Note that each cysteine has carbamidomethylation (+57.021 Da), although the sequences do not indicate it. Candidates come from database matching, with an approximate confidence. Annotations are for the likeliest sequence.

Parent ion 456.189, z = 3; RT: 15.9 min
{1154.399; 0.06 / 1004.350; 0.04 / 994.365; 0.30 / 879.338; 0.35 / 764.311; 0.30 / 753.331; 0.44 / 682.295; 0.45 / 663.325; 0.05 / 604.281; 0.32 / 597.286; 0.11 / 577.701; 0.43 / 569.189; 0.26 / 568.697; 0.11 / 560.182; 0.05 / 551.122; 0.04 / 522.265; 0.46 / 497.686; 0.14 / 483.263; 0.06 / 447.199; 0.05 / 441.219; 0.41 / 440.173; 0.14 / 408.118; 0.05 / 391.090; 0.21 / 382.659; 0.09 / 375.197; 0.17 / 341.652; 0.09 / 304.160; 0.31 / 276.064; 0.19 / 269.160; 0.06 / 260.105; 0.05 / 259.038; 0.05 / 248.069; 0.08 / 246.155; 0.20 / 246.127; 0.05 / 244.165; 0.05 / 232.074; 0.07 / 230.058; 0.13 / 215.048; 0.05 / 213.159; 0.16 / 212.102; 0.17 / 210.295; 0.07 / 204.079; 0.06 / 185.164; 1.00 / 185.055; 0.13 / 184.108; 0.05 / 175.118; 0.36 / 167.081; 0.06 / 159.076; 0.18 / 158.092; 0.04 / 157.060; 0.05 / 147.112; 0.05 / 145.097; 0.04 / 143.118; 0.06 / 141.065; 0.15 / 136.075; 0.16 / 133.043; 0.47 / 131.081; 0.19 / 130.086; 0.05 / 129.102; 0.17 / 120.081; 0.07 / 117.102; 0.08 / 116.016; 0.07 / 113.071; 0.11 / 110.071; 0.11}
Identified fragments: 175.118 [y1]; 304.160 [y2]; 441.219 [y3]; 604.281 [y4]; 764.311 [y5]; 382.659 [y5(2+)]; 879.338 [y6]; 440.173 [y6(2+)]; 994.365 [y7]; 497.686 [y7(2+)]; 1154.399 [y8]; 577.701 [y8(2+)]; 213.159 [b2]; 158.092 [y1-NH3]; 568.697 [y8-H2O(2+)]; 569.189 [y8-NH3(2+)]; 185.164 [a2]; 248.069 [int. CD-CO]; 260.105 [int. VC]; 276.064 [int. CD]; 391.090 [int. CDD]; 551.122 [int. CDDC]; 110.071 [imm(H)]; 133.043 [imm(C(cam))]; 136.075 [imm(Y)]
Leading candidate: LVCDDCYHER
Estimated probability: 0.99
PTMs: only the fixed ones
Matched intensity: 58%
Cleavages seen: 8 of 9
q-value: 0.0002
Source protein: Four and a half LIM domains protein 2-like (LOC116299766, A0A6P8IAU5)
Protein positions: 111-120
Observed mass: 1365.545 Da
Residues whose order the peaks leave open: L1-V2

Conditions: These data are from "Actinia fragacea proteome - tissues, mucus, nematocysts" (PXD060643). In terms of species, the sample is from Actinia fragacea. Recorded for this sample: material: nematocysts; extract: SDT buffer protein extract, trypsin digest. Digestion was done with trypsin. The data come from Q Exactive HF.